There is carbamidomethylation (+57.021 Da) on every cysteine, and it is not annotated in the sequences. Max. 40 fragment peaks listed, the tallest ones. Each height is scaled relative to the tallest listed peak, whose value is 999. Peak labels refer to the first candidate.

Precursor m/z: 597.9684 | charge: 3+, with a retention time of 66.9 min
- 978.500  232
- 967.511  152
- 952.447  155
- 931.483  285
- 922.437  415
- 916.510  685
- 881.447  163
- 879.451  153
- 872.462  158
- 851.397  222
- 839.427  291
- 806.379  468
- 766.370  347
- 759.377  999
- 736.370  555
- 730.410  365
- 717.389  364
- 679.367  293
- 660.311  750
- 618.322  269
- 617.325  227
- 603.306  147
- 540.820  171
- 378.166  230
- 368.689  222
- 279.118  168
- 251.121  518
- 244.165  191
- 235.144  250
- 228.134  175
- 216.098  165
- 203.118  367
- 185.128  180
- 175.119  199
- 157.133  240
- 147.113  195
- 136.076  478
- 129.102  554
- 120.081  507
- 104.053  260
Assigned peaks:
175.119,y1 +R
679.367,y5
881.447,y7 +TT
228.134,b2 +VQ
660.311,y11-17^2
120.081,imm. F
136.076,imm. Y
Best match: VQEVPQTETTPFYPR [90%]
Modifications: none
Calculated mass: 1790.8839 Da
Mass error: -0.3 ppm
Share of listed intensity explained: 20%
Backbone bonds with an ion: 4 of 14
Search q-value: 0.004
Likely interfering peptide: QRPYDVIADPTMYPK, charge 3, m/z 598.63; its peaks: y1 147.113, y2 244.165, y6 736.370, b6 759.377, y7 851.397, b7 872.462, y8 922.437

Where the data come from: Pellets and lyophilized supernatants were lysed in SDS/TEAB, reduced with DTT, alkylated with IAA and trypsin-digested on S-Trap columns. 1D nanoLC-MS/MS ran on a 75 cm C18 column with a 140 min gradient on an Orbitrap Exploris 480, top-15 DDA. The protease used was trypsin. Spectra were recorded on Orbitrap Exploris 480 using HCD fragmentation.